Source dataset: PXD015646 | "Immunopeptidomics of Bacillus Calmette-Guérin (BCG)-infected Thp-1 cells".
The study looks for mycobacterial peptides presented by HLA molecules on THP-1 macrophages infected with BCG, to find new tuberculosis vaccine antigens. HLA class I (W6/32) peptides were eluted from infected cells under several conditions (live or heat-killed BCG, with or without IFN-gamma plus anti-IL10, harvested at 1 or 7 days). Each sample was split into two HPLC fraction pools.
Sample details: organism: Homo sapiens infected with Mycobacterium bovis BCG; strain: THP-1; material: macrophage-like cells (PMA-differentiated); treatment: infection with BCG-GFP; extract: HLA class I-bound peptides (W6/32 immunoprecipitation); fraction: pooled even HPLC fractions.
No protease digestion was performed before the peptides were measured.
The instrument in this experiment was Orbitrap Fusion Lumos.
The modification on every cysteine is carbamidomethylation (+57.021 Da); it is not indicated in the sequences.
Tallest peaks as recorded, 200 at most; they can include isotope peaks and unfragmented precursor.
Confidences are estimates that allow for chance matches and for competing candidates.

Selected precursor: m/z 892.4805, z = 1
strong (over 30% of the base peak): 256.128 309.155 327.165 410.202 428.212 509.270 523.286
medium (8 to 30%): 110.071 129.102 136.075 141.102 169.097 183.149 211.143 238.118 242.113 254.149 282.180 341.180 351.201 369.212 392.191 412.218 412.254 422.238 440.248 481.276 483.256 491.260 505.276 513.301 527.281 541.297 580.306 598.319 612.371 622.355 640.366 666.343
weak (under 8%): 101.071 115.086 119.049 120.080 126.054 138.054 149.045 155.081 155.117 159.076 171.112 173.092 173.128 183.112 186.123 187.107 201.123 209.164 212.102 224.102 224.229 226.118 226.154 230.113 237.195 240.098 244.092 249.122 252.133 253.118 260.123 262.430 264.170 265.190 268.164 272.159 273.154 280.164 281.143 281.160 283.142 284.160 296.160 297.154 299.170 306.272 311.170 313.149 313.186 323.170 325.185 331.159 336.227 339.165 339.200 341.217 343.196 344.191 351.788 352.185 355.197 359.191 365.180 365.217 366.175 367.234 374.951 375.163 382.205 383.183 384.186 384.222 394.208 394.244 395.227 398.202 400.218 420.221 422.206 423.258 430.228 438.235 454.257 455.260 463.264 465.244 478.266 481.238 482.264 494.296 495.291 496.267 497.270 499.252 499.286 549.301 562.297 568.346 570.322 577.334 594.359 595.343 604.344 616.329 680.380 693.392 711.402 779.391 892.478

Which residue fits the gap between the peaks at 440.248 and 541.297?
gap=101.049; residue=threonine (T); residue mass=101.048

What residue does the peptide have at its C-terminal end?
Residue: tyrosine (Y).

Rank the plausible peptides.
IPASATVAY, very strong

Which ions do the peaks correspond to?
136.075 immonium Y, 183.149 a2, 211.143 b2, 212.102 internal ASA-18, 230.113 internal ASA, 238.118 internal PAS-18, 242.113 internal SAT-18, 253.118 y2, 254.149 internal ATV-18, 256.128 internal PAS, 260.123 internal SAT, 272.159 internal ATV, 282.180 b3, 327.165 internal PASA, 331.159 internal ASAT, 341.217 a4, 343.196 internal ATVA, 351.201 b4-18, 352.185 y3, 359.191 internal SATV, 369.212 b4, 412.254 a5, 422.238 b5-18, 428.212 internal PASAT, 440.248 b5, 513.301 a6, 523.286 b6-18, 527.281 internal PASATV, 541.297 b6, 612.371 a7, 622.355 b7-18, 640.366 b7, 693.392 b8-18, 711.402 b8, 779.391 y8, 892.478 prec